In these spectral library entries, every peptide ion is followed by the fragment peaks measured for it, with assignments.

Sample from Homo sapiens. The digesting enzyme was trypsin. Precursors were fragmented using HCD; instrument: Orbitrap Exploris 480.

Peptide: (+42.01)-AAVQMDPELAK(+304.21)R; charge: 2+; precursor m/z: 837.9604
  productMz=110.071 | int=33
  productMz=112.051 | int=6
  productMz=112.087 | int=12 | id=R-NH3 immonium
  productMz=115.087 | int=5
  productMz=116.071 | int=7
  productMz=120.081 | int=10
  productMz=136.076 | int=20
  productMz=141.102 | int=6
  productMz=143.118 | int=10 | id=int(AV-CO)
  productMz=155.082 | int=8
  productMz=157.098 | int=6 | id=a2
  productMz=158.093 | int=8 | id=y1-NH3
  productMz=167.082 | int=5 | id=b2-H2O
  productMz=169.097 | int=5
  productMz=171.113 | int=7 | id=int(AV)
  productMz=175.119 | int=55 | id=y1
  productMz=185.092 | int=51 | id=b2
  productMz=226.119 | int=8
  productMz=227.103 | int=14 | id=int(PE)
  productMz=228.135 | int=11 | id=int(VQ)
  productMz=230.170 | int=30
  productMz=232.177 | int=6
  productMz=233.181 | int=13
  productMz=252.134 | int=6
  productMz=256.165 | int=22 | id=a3
  productMz=284.161 | int=46 | id=b3
  productMz=305.215 | int=33 | id=tag ion
  productMz=323.225 | int=10
  productMz=357.124 | int=7
  productMz=358.107 | int=5
  productMz=375.133 | int=5 | id=int(QMD)
  productMz=388.288 | int=17
  productMz=396.276 | int=14
  productMz=406.263 | int=6
  productMz=418.298 | int=9
  productMz=451.320 | int=15
  productMz=504.346 | int=6 | id=int(AK(+304.21))
  productMz=509.323 | int=56 | id=y6^2+
  productMz=637.425 | int=5
  productMz=661.428 | int=7 | id=y3-NH3
  productMz=735.404 | int=5
  productMz=788.473 | int=5
  productMz=791.543 | int=10 | id=y4
  productMz=808.416 | int=9
  productMz=842.487 | int=6
  productMz=843.528 | int=8 | id=int(PELAK(+304.21))
  productMz=845.494 | int=8
  productMz=856.500 | int=21
  productMz=857.501 | int=26
  productMz=860.510 | int=29
  productMz=862.519 | int=39
  productMz=880.455 | int=6
  productMz=915.435 | int=5
  productMz=1000.611 | int=12 | id=y6-NH3
  productMz=1016.635 | int=7
  productMz=1017.637 | int=100 | id=y6
  productMz=1132.665 | int=12 | id=y7
  productMz=1263.709 | int=10 | id=y8
  productMz=1391.767 | int=12 | id=y9
  productMz=1502.773 | int=6
  productMz=1513.780 | int=6
  productMz=1514.792 | int=15
  productMz=1517.799 | int=13
  productMz=1518.802 | int=16
Conf.: high

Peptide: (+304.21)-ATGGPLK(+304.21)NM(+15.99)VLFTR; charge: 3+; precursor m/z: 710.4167
  productMz=110.071 | int=39
  productMz=112.087 | int=12 | id=R-NH3 immonium
  productMz=116.071 | int=14
  productMz=120.081 | int=29 | id=F immonium
  productMz=136.076 | int=19
  productMz=155.082 | int=9
  productMz=158.093 | int=13 | id=y1-NH3
  productMz=175.119 | int=100 | id=y1
  productMz=230.170 | int=60
  productMz=232.177 | int=18
  productMz=233.180 | int=26
  productMz=259.141 | int=12 | id=y2-NH3
  productMz=269.125 | int=9
  productMz=276.167 | int=10 | id=y2
  productMz=305.215 | int=52 | id=tag ion
  productMz=323.225 | int=10
  productMz=348.257 | int=21 | id=a1
  productMz=376.252 | int=29 | id=b1
  productMz=376.288 | int=10
  productMz=388.288 | int=23
  productMz=390.304 | int=10
  productMz=404.283 | int=9
  productMz=418.299 | int=21
  productMz=423.236 | int=9 | id=y3
  productMz=451.320 | int=21
  productMz=477.246 | int=19
  productMz=477.298 | int=11 | id=b2
  productMz=506.239 | int=18
  productMz=536.320 | int=12 | id=y4
  productMz=547.285 | int=11
  productMz=591.343 | int=27 | id=b4
  productMz=617.396 | int=9 | id=b7^2+
  productMz=635.386 | int=12 | id=y5
  productMz=660.414 | int=8
  productMz=673.457 | int=8
  productMz=674.417 | int=10 | id=b8^2+
  productMz=689.087 | int=18 | id=prec-CH4SO^3+
  productMz=706.369 | int=18
  productMz=715.929 | int=8
  productMz=718.426 | int=9 | id=y6-CH4SO
  productMz=801.472 | int=8 | id=b6
  productMz=802.373 | int=9
  productMz=832.468 | int=15 | id=y7-CH4SO
  productMz=845.503 | int=11 | id=b11-NH3^2+
  productMz=952.560 | int=16
  productMz=953.047 | int=16
  productMz=955.553 | int=24
  productMz=1002.521 | int=10
  productMz=1101.535 | int=15
  productMz=1258.677 | int=17
  productMz=1259.680 | int=34
  productMz=1262.689 | int=22
  productMz=1263.696 | int=24
  productMz=1264.691 | int=34
  productMz=1742.970 | int=21
  productMz=1743.933 | int=13
  productMz=1744.939 | int=28
  productMz=1748.955 | int=13
  productMz=1750.992 | int=20
  productMz=1751.960 | int=13
  productMz=1752.964 | int=21
  productMz=1754.975 | int=31
  productMz=1755.943 | int=14
  productMz=1756.961 | int=17
Conf.: high